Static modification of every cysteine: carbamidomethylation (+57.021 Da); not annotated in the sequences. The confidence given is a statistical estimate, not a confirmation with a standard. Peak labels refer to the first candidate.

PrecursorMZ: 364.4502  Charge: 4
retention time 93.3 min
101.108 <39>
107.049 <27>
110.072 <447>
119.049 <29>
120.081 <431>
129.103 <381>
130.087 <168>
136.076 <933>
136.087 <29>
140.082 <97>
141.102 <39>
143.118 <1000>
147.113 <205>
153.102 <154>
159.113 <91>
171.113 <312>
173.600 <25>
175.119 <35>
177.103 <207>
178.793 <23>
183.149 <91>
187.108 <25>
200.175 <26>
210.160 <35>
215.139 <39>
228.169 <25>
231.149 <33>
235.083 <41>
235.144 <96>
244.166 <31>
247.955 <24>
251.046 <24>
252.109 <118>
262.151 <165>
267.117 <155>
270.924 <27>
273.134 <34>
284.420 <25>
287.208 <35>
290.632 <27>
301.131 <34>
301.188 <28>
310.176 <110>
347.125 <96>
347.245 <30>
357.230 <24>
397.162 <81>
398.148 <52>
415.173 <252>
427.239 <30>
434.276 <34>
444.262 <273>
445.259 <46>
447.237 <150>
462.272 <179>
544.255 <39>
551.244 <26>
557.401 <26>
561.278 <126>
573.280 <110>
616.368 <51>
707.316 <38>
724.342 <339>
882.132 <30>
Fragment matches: y1 = 147.113, y2 = 310.176, y3 = 447.237, y4 = 561.278, y5 = 724.342, b2 = 228.169, b4 = 462.272, y1-H2O = 129.103, y1-NH3 = 130.087, y4-NH3 = 544.255, y5-NH3 = 707.316, b2-H2O = 210.160, b3-H2O = 357.230, b4-H2O = 444.262, a1 = 101.108, a2 = 200.175, a3 = 347.245, a4 = 434.276, int. VA-CO = 143.118, int. SV-CO = 159.113, int. VA = 171.113, int. SV = 187.108, int. NH = 252.109, int. HY-CO = 273.134, int. HY = 301.131, int. YNH = 415.173, imm H = 110.072, imm F = 120.081, imm Y = 136.076
Sequences that fit:
  KVFSVAVYNHYK [confident]
PTMs: none | Elemental formula: C70H103N17O17 | Monoisotopic mass: 1453.7718 Da | Matched intensity: 74% | Bond coverage: 7 of 11 | From protein: ATP-dependent Clp protease ATP-binding subunit ClpX (clpX, O25926) | Position in protein: 101-112 | Neutral mass: 1453.772 Da | Residues the ladder does not order: K1-V2, F3-S4, V5-V7

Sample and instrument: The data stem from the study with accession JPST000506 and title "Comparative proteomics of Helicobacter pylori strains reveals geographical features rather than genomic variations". Sample details: organism: Helicobacter pylori. Proteolytic enzyme: trypsin.